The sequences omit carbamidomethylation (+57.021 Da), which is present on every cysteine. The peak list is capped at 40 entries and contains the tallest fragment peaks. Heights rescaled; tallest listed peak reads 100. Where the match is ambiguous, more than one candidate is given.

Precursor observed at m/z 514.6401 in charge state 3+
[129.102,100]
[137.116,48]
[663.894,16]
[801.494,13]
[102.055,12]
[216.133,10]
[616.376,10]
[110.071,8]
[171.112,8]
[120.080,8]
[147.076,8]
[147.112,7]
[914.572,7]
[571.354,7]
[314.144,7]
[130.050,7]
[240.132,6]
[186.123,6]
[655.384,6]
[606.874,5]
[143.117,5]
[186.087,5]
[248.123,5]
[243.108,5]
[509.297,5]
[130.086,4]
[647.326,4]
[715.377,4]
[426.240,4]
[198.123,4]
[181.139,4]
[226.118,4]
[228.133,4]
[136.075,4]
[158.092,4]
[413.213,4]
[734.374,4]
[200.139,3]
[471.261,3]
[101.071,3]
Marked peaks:
129.102	y1-18
130.086	y1-17
147.112	y1
198.123	b2-18
216.133	b2
228.133	internal GAV
243.108	internal NAG
314.144	internal NAGA
571.354	y12^2
606.874	y13^2
616.376	y6
655.384	y14-17^2
663.894	y14^2
801.494	y8
914.572	y9
Likeliest peptide: SKNAGAVIGKGGKNIK [0.90]
Calculated mass: 1540.9049 Da
Matched intensity: 54%
Cleavages seen: 7 of 15
From protein: Heterogeneous nuclear ribonucleoprotein K (HNRNPK, P61978)
Protein's organism: Homo sapiens

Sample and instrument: The sample analysed here came from Homo sapiens. Sample conditions: material: cell lysate; method: SILAC, Q Exactive; silac pair: MCF-10A vs MCF-7. Method used for fragmentation: HCD.